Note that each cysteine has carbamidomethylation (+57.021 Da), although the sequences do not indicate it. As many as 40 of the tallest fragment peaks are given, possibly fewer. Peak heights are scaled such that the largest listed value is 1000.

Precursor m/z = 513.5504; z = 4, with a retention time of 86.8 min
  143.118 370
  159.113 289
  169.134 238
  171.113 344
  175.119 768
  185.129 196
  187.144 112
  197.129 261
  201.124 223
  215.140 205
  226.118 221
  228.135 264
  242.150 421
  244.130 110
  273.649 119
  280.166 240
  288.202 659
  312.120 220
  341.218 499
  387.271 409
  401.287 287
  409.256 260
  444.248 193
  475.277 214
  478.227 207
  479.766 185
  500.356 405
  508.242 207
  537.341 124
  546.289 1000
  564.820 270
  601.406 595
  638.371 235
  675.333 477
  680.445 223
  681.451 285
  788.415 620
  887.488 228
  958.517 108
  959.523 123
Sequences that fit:
* QVIPVTVSVGLAVLEPHHR (confidence 99%)
PTMs: none | Calculated monoisotopic mass: 2050.1687 Da | Bonds covered: 10 of 18 | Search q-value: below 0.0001 | Protein: diguanylate cyclase (MXAN_4029, Q1D565) | Observed mass: 2050.172 Da | Residues the ladder does not order: Q1-V2, P4-V5, T6-V9, G10-L11, P16-H18
Marked peaks: 175.119 = y1, 226.118 = internal SVG-H2O, 228.135 = b2, 242.150 = internal GLA, 244.130 = internal SVG, 273.649 = y4^2, 341.218 = b3, 444.248 = y7^2, 479.766 = y8^2, 537.341 = b5, 546.289 = y4, 564.820 = y10^2, 675.333 = y5, 788.415 = y6, 887.488 = y7, 958.517 = y8, 959.523 = y8 M+1

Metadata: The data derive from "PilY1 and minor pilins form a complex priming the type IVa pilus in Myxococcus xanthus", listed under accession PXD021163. Taxon: Myxococcus xanthus DK 1622. Experimental condition: strain: DK1622 derivative. The peptides result from digestion with trypsin. The measurements were made on Q Exactive.